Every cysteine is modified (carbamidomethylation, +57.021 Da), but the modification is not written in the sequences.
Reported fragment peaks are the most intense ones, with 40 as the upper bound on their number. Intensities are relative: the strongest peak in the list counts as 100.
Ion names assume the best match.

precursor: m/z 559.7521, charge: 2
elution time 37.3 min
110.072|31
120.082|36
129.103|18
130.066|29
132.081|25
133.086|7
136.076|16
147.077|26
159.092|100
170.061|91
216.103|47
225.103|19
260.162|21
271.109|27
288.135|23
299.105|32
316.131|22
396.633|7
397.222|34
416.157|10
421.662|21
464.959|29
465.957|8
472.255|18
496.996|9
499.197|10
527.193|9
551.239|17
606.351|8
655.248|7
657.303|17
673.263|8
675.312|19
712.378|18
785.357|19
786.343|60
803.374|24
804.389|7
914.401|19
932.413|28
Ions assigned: 147.08 y1; 260.16 y2; 397.22 y3; 675.31 y5; 803.37 y6; 932.41 y7; 316.13 b2; 657.30 y5-H2O; 785.36 y6-H2O; 786.34 y6-NH3; 914.40 y7-H2O; 421.66 b6-NH3 2+; 288.14 a2; 551.24 parent-NH3 2+; 416.16 internal DYH; 110.07 imm. H; 136.08 imm. Y; 159.09 imm. W
Candidates: {"WEQDYHLQ": "very strong"}
Bonds covered: 6 of 7
Organism: Homo sapiens
Measured neutral mass: 1117.490 Da

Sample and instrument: organism=Homo sapiens. Spectra were acquired by HCD fragmentation.